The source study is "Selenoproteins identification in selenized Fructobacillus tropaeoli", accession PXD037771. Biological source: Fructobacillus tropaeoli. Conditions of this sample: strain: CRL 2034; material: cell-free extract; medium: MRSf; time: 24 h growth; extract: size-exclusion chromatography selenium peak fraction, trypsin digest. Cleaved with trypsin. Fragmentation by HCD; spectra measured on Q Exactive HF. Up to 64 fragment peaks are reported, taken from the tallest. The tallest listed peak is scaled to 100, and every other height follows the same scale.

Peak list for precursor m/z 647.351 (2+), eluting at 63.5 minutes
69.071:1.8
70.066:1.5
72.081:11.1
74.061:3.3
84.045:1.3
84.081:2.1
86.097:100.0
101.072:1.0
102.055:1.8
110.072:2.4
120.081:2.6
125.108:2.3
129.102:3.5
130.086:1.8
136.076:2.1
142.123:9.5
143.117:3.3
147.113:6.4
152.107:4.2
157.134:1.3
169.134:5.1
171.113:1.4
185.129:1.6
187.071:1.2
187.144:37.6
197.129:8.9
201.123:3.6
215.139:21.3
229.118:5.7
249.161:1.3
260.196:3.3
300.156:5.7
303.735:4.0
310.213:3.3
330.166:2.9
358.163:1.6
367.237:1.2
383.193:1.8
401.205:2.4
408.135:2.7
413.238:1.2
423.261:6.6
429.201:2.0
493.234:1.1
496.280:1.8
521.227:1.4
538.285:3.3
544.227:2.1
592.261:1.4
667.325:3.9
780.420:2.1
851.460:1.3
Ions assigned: 147.11 = y1 +K, 260.20 = y2 +L, 423.26 = y3 +Y, 538.29 = y4 +D, 667.33 = y5 +E, 780.42 = y6 +I, 851.46 = y7 +A, 215.14 = b2 +LT, 129.10 = y1-H2O, 130.09 = y1-NH3, 197.13 = b2-H2O, 310.21 = b3-H2O, 496.28 = b5-H2O, 187.14 = a2, 157.13 = AI-CO internal, 185.13 = AI internal, 187.07 = DA internal, 201.12 = ID-CO internal, 229.12 = ID internal, 300.16 = IDA internal, 330.17 = TID internal, 358.16 = IED internal, 401.21 = TIDA internal, 413.24 = IDAI internal, 429.20 = DAIE internal, 521.23 = IEDY internal, 74.06 = imm(T), 84.05 = imm(E-H2O), 84.08 = imm(K-NH3), 86.10 = imm(L/I), 102.06 = imm(E), 136.08 = imm(Y)
Possible identities:
* LTIDAIEDYLK, very high
Modified residues: none
Intensity explained: 80%
Backbone bonds with an ion: 8 of 10
Order taken from the database: L1-T2, I3-D4